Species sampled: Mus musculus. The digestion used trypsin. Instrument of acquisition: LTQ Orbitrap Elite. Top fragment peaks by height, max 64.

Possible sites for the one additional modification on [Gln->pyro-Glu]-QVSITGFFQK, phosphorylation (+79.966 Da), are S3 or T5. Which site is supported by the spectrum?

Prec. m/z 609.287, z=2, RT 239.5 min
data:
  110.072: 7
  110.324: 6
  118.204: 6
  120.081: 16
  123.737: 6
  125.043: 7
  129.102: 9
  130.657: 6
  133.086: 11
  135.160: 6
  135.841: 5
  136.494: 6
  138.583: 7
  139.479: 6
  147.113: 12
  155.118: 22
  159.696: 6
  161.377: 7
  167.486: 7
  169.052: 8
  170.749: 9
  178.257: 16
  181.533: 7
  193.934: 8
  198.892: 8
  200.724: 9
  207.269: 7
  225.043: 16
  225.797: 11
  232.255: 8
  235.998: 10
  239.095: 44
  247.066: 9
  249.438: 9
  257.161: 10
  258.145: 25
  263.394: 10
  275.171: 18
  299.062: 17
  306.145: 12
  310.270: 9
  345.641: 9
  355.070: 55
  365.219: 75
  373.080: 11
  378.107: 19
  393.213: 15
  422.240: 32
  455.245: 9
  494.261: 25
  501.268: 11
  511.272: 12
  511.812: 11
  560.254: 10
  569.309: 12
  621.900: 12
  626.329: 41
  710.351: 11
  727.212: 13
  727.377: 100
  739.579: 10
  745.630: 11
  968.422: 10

Ion evidence (b3 at 378.107 and y6 at 727.377) fits S3, not T5. Answer: S3 ([Gln->pyro-Glu]-QVS[Phospho]ITGFFQK).

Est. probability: 99%
Peak identities: imm(F) 120.081, y1-18 129.102, y1 147.113, y2-18 257.161, y2-17 258.145, y2 275.171, int TGF 306.145, b3 378.107, b4-98 393.213, y3 422.240, y8-98^2+ 455.245, b5-98 494.261, y4 569.309, y5 626.329, y6-17 710.351, y6 727.377